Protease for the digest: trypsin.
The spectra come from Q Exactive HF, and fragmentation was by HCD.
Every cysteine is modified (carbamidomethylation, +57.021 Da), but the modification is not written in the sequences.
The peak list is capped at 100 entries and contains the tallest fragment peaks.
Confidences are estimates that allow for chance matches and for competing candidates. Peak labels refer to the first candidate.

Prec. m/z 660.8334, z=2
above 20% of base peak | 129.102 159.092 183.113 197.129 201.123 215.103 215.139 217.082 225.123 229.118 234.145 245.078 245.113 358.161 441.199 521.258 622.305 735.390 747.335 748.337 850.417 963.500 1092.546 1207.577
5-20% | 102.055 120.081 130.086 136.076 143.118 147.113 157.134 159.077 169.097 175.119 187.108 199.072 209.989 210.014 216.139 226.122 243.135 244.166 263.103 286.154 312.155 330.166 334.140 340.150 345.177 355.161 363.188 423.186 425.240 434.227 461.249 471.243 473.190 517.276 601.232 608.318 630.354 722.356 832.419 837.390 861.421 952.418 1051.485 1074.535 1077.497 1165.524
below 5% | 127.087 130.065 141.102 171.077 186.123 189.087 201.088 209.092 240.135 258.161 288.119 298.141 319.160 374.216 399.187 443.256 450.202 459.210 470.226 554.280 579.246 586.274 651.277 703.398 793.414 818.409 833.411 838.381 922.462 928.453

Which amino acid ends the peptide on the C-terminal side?
K, lysine.

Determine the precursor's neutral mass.
First m/z − 1.00728, then × 2: 1319.652 Da.

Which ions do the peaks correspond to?
147.113 -> y1 +K; 234.145 -> y2 +S; 363.188 -> y3 +E; 434.227 -> y4 +A; 521.258 -> y5 +S; 622.305 -> y6 +T; 735.390 -> y7 +L; 850.417 -> y8 +D; 963.500 -> y9 +L; 1092.546 -> y10 +E; 1207.577 -> y11 +D; 229.118 -> b2 +LD; 358.161 -> b3 +E; 471.243 -> b4 +L; 586.274 -> b5 +D; 129.102 -> y1-H2O; 130.086 -> y1-NH3; 345.177 -> y3-H2O; 1074.535 -> y10-H2O; 340.150 -> b3-H2O; 201.123 -> a2; 330.166 -> a3; 159.077 -> int(SA); 171.077 -> int(TS-H2O); 189.087 -> int(TS); 197.129 -> int(LT-H2O); 199.072 -> int(ES-H2O); 201.088 -> int(AE); 215.139 -> int(LT); 217.082 -> int(ES); 225.123 -> int(EL-H2O); 243.135 -> int(EL); 245.078 -> int(DE); 288.119 -> int(SAE); 473.190 -> int(DELD); 102.055 -> E immonium

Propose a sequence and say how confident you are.
LDELDLTSAESK
Estimated probability: 90%

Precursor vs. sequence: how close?
From the calculated m/z, 660.8301, an error of +5.0 ppm follows.

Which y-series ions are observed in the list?
y1, y2, y3, y4, y5, y6, y7, y8, y9, y10 and y11.